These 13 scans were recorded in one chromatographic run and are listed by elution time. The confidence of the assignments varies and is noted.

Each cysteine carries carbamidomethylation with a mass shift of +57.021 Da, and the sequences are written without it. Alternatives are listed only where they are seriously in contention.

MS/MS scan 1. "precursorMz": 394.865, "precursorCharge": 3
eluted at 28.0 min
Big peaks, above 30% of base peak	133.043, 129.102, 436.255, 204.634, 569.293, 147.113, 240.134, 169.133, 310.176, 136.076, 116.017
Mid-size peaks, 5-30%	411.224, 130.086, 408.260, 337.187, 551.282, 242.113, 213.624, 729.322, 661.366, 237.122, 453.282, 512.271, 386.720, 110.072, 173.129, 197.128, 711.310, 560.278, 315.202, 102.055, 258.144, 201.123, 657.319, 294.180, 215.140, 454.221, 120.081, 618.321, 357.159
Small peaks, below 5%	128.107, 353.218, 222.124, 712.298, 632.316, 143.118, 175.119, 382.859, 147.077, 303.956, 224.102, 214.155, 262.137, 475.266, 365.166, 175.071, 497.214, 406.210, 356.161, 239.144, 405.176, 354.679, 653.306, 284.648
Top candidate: EKPVCGTTYK
How sure: very strong
Organism: Mus musculus
What each peak is: 133.043 is immonium C(cam) | 129.102 is y(1)-H2O | 436.255 is b(4)-H2O | 569.293 is y(5) | 147.113 is y(1) | 240.134 is b(2)-H2O | 169.133 is PV-CO internal | 310.176 is y(2) | 136.076 is immonium Y | 411.224 is y(3) | 130.086 is y(1)-NH3 | 337.187 is b(3)-H2O | 551.282 is y(5)-H2O | 729.322 is y(6) | 512.271 is y(4) | 197.128 is PV internal | 711.310 is y(6)-H2O | 102.055 is a(1) | 258.144 is b(2) | 454.221 is y(8)-H2O(2+) | 357.159 is PVC internal | 712.298 is y(6)-NH3 | 147.077 is y(2)-NH3(2+) | 365.166 is y(6)(2+) | 356.161 is y(6)-H2O(2+) | 653.306 is b(6)-H2O

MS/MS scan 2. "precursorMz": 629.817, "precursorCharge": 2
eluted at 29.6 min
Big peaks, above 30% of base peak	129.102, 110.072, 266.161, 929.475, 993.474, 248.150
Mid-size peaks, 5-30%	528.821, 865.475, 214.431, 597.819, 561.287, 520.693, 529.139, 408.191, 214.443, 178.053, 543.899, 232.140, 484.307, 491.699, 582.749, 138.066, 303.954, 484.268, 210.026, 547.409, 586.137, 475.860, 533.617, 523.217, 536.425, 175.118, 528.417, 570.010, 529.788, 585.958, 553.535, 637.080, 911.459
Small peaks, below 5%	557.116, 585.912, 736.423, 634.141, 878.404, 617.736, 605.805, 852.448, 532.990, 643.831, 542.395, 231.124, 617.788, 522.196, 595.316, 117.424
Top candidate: HKPM[Oxidation]LIDM[Oxidation]NK
How sure: strong
Organism: Mus musculus
What each peak is: 129.102 is y(1)-H2O | 110.072 is immonium H | 266.161 is b(2) | 929.475 is y(8)-CH4SO | 993.474 is y(8) | 248.150 is b(2)-H2O | 597.819 is p-CH4SO(2+) | 561.287 is y(9)(2+) | 408.191 is y(3) | 523.217 is y(4) | 736.423 is b(6) | 878.404 is y(7)-H2O

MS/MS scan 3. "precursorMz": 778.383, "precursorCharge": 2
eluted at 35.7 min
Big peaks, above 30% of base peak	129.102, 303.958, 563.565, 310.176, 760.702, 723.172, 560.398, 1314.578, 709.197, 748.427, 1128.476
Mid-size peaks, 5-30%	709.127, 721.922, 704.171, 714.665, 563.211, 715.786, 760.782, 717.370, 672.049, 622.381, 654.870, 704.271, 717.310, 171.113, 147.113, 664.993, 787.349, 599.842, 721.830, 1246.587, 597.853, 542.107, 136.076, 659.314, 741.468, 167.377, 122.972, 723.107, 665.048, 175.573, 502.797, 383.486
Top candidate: KLSVDNNTSATDYK
How sure: strong
Organism: Mus musculus
What each peak is: 129.102 is y(1)-H2O | 310.176 is y(2) | 1314.578 is y(12) | 1128.476 is y(10) | 147.113 is y(1) | 1246.587 is b(12) | 136.076 is immonium Y

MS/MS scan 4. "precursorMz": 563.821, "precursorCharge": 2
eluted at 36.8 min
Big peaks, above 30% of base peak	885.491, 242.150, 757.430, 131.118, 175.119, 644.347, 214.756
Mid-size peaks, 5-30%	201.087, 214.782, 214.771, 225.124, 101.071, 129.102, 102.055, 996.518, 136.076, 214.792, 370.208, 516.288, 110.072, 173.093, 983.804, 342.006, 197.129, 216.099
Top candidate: LQQLQNQVR
How sure: very strong
Organism: Mus musculus
What each peak is: 885.491 is y(7) | 242.150 is b(2) | 757.430 is y(6) | 175.119 is y(1) | 644.347 is y(5) | 225.124 is b(2)-NH3 | 101.071 is immonium Q | 996.518 is y(8)-NH3 | 370.208 is b(3) | 516.288 is y(4)

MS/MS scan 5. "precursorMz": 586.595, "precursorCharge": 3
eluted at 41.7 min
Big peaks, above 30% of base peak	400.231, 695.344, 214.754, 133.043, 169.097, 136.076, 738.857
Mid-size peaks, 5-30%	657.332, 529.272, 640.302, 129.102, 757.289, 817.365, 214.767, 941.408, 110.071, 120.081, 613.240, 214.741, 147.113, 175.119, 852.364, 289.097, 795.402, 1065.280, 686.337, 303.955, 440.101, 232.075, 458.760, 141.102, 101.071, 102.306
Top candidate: DCSHIGSLACQEPAGR
How sure: strong
Organism: Mus musculus
What each peak is: 400.231 is y(4) | 133.043 is immonium C(cam) | 657.332 is y(6) | 529.272 is y(5) | 640.302 is y(6)-NH3 | 757.289 is b(7) | 817.365 is y(7) | 941.408 is b(9) | 110.071 is immonium H | 613.240 is b(5) | 175.119 is y(1) | 852.364 is b(8)-H2O | 101.071 is immonium Q

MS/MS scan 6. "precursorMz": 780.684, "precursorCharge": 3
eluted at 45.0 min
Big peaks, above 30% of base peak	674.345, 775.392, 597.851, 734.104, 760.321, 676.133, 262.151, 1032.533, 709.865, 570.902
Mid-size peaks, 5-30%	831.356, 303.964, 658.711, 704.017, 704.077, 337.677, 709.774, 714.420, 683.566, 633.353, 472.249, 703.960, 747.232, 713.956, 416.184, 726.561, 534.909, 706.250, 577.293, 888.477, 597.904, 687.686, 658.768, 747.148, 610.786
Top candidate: RNSEGSEASCTEGSLTPSLDSR
How sure: strong
Organism: Mus musculus
What each peak is: 674.345 is y(6) | 775.392 is y(7) | 760.321 is b(7) | 262.151 is y(2) | 1032.533 is y(10) | 831.356 is b(8) | 337.677 is y(6)(2+) | 472.249 is y(4)-H2O | 416.184 is b(8)(2+) | 577.293 is y(5) | 888.477 is y(8)

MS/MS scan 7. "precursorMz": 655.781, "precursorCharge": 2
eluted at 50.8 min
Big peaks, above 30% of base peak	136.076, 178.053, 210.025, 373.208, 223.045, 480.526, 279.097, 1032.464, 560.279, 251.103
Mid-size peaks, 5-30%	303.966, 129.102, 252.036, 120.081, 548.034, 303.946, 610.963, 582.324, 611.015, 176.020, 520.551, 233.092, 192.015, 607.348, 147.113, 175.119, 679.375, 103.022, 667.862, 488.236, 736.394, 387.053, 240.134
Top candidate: YDSDGVWDPEK
How sure: strong
Organism: Mus musculus
What each peak is: 136.076 is immonium Y | 373.208 is y(3) | 279.097 is b(2) | 1032.464 is y(9) | 251.103 is a(2) | 129.102 is y(1)-H2O | 147.113 is y(1) | 488.236 is y(4)

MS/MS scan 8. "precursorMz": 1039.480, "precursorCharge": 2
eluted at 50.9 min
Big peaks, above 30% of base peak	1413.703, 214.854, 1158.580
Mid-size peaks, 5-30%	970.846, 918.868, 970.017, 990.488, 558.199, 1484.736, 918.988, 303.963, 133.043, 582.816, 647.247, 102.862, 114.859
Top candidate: STCSSAAPSAPAPAMTISENK
How sure: weak
What each peak is: 1413.703 is y(14) | 1158.580 is y(11) | 990.488 is y(9) | 1484.736 is y(15) | 133.043 is immonium C(cam) | 647.247 is b(7)-H2O

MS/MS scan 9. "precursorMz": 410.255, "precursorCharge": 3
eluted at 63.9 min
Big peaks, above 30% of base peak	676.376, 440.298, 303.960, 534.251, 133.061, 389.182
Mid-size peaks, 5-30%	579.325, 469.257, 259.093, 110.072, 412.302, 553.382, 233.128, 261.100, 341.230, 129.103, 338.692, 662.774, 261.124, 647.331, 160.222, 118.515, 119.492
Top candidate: RLAVLPYQLR
How sure: strong
Organism: Mus musculus
What each peak is: 676.376 is y(5) | 440.298 is b(4) | 389.182 is PYQ internal | 579.325 is y(4) | 412.302 is a(4) | 553.382 is b(5) | 341.230 is b(3) | 338.692 is y(5)(2+)

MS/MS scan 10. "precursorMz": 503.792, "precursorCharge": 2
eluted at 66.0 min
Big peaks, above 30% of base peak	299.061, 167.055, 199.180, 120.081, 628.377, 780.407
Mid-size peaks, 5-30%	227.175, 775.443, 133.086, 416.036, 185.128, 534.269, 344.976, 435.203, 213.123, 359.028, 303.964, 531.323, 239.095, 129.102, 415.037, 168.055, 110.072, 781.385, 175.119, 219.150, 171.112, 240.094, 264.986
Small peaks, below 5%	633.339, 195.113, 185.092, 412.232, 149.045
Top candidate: LLFVVCQK
How sure: very strong
Organism: Mus musculus
What each peak is: 199.180 is a(2) | 120.081 is immonium F | 780.407 is y(6) | 227.175 is b(2) | 534.269 is y(4) | 435.203 is y(3) | 129.102 is y(1)-H2O | 633.339 is y(5)

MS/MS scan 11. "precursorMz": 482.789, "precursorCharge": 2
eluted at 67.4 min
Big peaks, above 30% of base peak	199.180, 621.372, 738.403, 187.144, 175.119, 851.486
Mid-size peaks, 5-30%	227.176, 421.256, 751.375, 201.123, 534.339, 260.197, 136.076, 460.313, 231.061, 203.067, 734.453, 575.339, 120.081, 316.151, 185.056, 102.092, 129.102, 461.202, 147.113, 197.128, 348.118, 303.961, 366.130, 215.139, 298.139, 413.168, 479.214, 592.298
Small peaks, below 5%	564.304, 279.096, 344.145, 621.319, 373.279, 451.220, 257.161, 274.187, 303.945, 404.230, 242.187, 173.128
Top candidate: ILYDSLLK
How sure: very strong
Organism: Mus musculus
What each peak is: 199.180 is a(2) | 738.403 is y(6) | 851.486 is y(7) | 227.176 is b(2) | 201.123 is SL internal | 260.197 is y(2) | 136.076 is immonium Y | 460.313 is y(4) | 203.067 is DS internal | 575.339 is y(5) | 316.151 is DSL internal | 185.056 is DS-H2O internal | 129.102 is y(1)-H2O | 147.113 is y(1) | 348.118 is YDS-H2O internal | 366.130 is YDS internal | 298.139 is DSL-H2O internal | 479.214 is LYDS internal | 592.298 is b(5) | 564.304 is a(5) | 279.096 is YD internal | 373.279 is y(3) | 242.187 is y(2)-H2O | 173.128 is SL-CO internal

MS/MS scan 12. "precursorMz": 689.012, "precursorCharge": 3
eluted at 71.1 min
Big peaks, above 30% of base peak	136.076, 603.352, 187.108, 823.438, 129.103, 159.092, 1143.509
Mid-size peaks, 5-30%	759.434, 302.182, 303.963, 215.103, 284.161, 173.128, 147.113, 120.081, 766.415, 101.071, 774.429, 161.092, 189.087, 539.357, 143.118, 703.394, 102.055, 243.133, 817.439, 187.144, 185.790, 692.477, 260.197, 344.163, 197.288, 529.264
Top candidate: DVDDGLKAAEEVGYPVM[Oxidation]IK
How sure: strong
Organism: Mus musculus
What each peak is: 136.076 is immonium Y | 603.352 is y(5) | 187.108 is a(2) | 823.438 is y(7) | 129.103 is y(1)-H2O | 1143.509 is b(11) | 302.182 is y(5)(2+) | 215.103 is b(2) | 147.113 is y(1) | 766.415 is y(6) | 539.357 is y(5)-CH4SO | 102.055 is immonium E | 260.197 is y(2) | 344.163 is PVM[Oxidation] internal

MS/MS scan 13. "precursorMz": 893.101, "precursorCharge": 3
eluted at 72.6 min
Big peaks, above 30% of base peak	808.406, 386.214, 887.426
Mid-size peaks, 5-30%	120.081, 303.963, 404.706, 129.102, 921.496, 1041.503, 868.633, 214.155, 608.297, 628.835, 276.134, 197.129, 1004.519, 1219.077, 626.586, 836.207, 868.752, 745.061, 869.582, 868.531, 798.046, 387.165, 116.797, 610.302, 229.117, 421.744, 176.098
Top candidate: QLKDNTCVVEFQFM[Oxidation]LPTSHPNR
How sure: weak
What each peak is: 808.406 is y(7) | 386.214 is y(3) | 887.426 is p-NH3(3+) | 120.081 is immonium F | 404.706 is y(7)(2+) | 921.496 is y(8) | 1041.503 is b(9)-NH3 | 214.155 is a(2) | 608.297 is y(10)(2+) | 276.134 is FQ internal | 1004.519 is y(9)-CH4SO | 610.302 is y(5) | 229.117 is VE internal

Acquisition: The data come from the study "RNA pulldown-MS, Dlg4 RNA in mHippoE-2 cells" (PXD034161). Sample source (organism): Mus musculus. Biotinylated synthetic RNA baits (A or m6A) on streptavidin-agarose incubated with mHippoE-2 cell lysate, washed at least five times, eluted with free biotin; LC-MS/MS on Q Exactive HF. Sample details: strain: mHippoE-2; material: hippocampal cell line lysate; extract: RNA pulldown, streptavidin-agarose, biotin elution. Digestion was done with trypsin. MS used: Q Exactive HF.